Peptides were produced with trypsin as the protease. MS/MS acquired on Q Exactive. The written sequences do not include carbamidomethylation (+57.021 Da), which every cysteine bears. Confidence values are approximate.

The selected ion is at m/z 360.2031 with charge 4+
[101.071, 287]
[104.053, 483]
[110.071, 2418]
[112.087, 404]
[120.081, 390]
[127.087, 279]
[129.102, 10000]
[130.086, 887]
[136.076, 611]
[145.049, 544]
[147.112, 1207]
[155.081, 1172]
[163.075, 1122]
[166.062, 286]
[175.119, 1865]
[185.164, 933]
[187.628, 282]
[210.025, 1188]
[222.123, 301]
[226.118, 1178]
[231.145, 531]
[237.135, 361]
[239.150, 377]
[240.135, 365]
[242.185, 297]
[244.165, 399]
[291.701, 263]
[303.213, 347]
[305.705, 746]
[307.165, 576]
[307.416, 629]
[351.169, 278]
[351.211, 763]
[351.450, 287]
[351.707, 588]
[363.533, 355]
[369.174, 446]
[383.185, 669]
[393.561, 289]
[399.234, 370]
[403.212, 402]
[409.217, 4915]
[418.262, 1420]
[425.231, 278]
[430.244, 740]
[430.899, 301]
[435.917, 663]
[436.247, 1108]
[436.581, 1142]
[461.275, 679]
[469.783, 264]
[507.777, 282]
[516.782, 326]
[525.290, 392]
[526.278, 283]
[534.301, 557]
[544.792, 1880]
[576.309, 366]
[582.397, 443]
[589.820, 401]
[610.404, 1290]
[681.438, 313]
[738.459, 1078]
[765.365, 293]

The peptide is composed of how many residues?
Length: 13 residues.

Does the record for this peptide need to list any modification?
No reportable modification.

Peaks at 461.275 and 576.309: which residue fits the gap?
A residue mass of 115.027, that of aspartate (D), matches the observed gap of 115.034.

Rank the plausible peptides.
1. LVHGREGLDSAKR | high

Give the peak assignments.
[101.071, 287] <?>
[104.053, 483] <?>
[110.071, 2418] <imm(H)>
[112.087, 404] <imm(R-NH3)>
[120.081, 390] <?>
[127.087, 279] <?>
[129.102, 10000] <?>
[130.086, 887] <?>
[136.076, 611] <?>
[145.049, 544] <?>
[147.112, 1207] <?>
[155.081, 1172] <?>
[163.075, 1122] <?>
[166.062, 286] <?>
[175.119, 1865] <y1>
[185.164, 933] <a2>
[187.628, 282] <y3^2+>
[210.025, 1188] <?>
[222.123, 301] <?>
[226.118, 1178] <?>
[231.145, 531] <y4^2+>
[237.135, 361] <?>
[239.150, 377] <?>
[240.135, 365] <?>
[242.185, 297] <?>
[244.165, 399] <?>
[291.701, 263] <?>
[303.213, 347] <y2>
[305.705, 746] <?>
[307.165, 576] <y11^4+>
[307.416, 629] <y11^4+ isotope>
[351.169, 278] <?>
[351.211, 763] <?>
[351.450, 287] <?>
[351.707, 588] <?>
[363.533, 355] <y10^3+>
[369.174, 446] <?>
[383.185, 669] <?>
[393.561, 289] <?>
[399.234, 370] <?>
[403.212, 402] <?>
[409.217, 4915] <y11^3+>
[418.262, 1420] <?>
[425.231, 278] <?>
[430.244, 740] <?>
[430.899, 301] <?>
[435.917, 663] <?>
[436.247, 1108] <?>
[436.581, 1142] <?>
[461.275, 679] <y4>
[469.783, 264] <?>
[507.777, 282] <?>
[516.782, 326] <?>
[525.290, 392] <?>
[526.278, 283] <?>
[534.301, 557] <?>
[544.792, 1880] <y10^2+>
[576.309, 366] <y5>
[582.397, 443] <?>
[589.820, 401] <?>
[610.404, 1290] <?>
[681.438, 313] <?>
[738.459, 1078] <?>
[765.365, 293] <?>